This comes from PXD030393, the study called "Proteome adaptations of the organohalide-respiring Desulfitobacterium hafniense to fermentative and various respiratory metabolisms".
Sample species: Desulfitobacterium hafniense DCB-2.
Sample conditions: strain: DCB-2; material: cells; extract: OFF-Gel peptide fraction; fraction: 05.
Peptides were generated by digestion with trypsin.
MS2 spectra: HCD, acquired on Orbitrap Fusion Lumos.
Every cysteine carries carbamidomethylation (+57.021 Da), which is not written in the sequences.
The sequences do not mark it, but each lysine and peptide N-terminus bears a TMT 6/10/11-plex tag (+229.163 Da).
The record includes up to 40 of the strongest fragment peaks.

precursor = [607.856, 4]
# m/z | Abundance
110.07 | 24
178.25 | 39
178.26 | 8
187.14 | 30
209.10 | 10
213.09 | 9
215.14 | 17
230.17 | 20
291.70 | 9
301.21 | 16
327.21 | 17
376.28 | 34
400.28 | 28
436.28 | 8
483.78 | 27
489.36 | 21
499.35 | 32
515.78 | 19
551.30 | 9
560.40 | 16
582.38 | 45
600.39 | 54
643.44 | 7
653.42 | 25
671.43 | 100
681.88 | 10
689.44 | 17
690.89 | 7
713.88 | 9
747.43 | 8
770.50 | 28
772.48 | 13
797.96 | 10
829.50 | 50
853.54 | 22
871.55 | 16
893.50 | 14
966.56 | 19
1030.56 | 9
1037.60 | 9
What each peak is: 376.28 (y1), 489.36 (y2), 560.40 (y3), 689.44 (y4), 893.50 (y6), 1030.56 (y7), 515.78 (y7^2), 551.30 (y8^2), 301.21 (b1), 400.28 (b2), 499.35 (b3), 600.39 (b4), 671.43 (b5), 770.50 (b6), 871.55 (b7), 772.48 (y5-64), 829.50 (y6-64), 966.56 (y7-64), 483.78 (y7-64^2), 1037.60 (y8-64), 713.88 (y11-18^2), 582.38 (b4-18), 653.42 (b5-18), 853.54 (b7-18), 643.44 (a5), 187.14 (int TL-28), 209.10 (int AH), 215.14 (int TL), 110.07 (immonium H), 230.17 (intact tag)
Sequences that fit:
  AVVTAVTLETLAHGM(ox)EALK (secure, 99%)
Modified residues: oxidation on M15 | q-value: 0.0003 | Organism: Desulfitobacterium hafniense | Observed mass: 2427.395 Da